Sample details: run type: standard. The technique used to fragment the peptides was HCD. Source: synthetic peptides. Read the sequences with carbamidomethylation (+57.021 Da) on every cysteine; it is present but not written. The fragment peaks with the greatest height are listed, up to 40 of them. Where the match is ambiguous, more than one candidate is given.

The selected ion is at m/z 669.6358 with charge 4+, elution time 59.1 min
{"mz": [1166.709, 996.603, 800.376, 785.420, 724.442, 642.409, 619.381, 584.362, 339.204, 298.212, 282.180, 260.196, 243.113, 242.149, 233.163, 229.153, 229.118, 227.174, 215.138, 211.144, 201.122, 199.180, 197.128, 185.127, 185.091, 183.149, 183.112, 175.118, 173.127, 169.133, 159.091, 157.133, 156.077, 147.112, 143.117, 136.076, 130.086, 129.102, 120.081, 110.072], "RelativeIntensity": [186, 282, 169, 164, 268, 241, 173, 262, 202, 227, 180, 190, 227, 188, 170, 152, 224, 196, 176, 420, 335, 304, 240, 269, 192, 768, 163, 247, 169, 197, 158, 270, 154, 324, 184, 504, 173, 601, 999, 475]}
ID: LDLTDNQLTTLPLAGLGGLMHLKLK
Certainty: fairly confident
Formula: C120H207N31O35S
Theoretical neutral mass: 2674.5092 Da
Bonds covered: 8 of 24
Observed mass: 2674.514 Da
Explained peaks: 110.072 [immonium H], 129.102 [y1-H2O], 130.086 [y1-NH3], 147.112 [y1], 201.122 [a2], 229.118 [b2], 242.149 [int. LAG], 260.196 [y2], 282.180 [int. PLA], 339.204 [int. PLAG], 619.381 [y12^2], 724.442 [y14^2], 800.376 [b7], 996.603 [y9], 1166.709 [y11]